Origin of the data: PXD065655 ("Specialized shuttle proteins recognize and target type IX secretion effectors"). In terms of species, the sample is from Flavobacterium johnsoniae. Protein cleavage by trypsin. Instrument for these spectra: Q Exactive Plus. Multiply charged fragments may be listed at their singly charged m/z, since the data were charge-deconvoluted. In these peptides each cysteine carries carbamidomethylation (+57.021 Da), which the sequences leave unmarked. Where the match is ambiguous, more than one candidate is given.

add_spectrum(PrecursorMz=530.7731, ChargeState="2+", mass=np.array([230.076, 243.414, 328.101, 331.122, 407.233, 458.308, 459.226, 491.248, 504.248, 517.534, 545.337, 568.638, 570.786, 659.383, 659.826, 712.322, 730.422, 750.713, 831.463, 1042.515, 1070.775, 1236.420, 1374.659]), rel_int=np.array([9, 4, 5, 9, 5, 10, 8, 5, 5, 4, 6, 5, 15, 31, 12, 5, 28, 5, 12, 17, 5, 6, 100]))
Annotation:
y4: 458.308
y5: 545.337
y6: 659.383
y7: 730.422
y8: 831.463
b2: 230.076
b3: 331.122
y8-H2O++: 407.233
Best hit: DNTANSGLIR, 99%
Modified residues: none; Chemical formula: C42H73N15O17; Matched intensity: 35%; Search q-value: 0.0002; Precursor neutral mass: 1059.532 Da; Residues whose order the peaks leave open: D1-N2, G7-R10